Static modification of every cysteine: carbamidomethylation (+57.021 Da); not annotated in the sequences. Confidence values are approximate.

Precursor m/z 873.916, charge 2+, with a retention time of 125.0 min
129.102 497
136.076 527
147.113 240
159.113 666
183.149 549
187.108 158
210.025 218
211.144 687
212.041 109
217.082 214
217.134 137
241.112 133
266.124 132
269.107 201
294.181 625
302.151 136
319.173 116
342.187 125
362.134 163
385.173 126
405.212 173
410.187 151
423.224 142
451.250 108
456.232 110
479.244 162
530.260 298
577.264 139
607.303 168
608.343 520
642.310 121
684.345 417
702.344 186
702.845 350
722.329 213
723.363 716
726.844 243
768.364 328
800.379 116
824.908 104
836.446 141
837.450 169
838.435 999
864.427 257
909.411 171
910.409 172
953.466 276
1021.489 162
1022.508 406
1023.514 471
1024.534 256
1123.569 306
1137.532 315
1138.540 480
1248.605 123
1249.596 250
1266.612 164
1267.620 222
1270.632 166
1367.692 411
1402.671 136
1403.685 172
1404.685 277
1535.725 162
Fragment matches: 838.435 [y7], 723.363 [y6-H2O], 136.076 [Imm-Y], 684.345 [y12++], 1367.692 [y12], 1123.569 [y10], 530.260 [PFGLD internal], 953.466 [y8], 217.082 [b2], 910.409 [b8 isotope], 909.411 [b8], 1270.632 [y11], 362.134 [b3-H2O], 302.151 [y3-NH3], 642.310 [y5], 319.173 [y3], 456.232 [y4]
Candidate sequences: {"DTYPFGLDPVWHGSR": "near certain, 99%"}
Mods: none | Molecular formula: C81H111N21O23 | Calculated mass: 1745.8162 Da | Intensity explained: 31% | Bond coverage: 9 of 14 | Observed mass: 1745.817 Da

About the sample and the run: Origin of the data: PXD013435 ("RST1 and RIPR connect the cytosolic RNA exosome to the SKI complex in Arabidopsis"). Taxonomy: Arabidopsis thaliana. Sample details: strain: Col-0; material: flower buds. The proteins had been digested by trypsin. Measured on Q Exactive.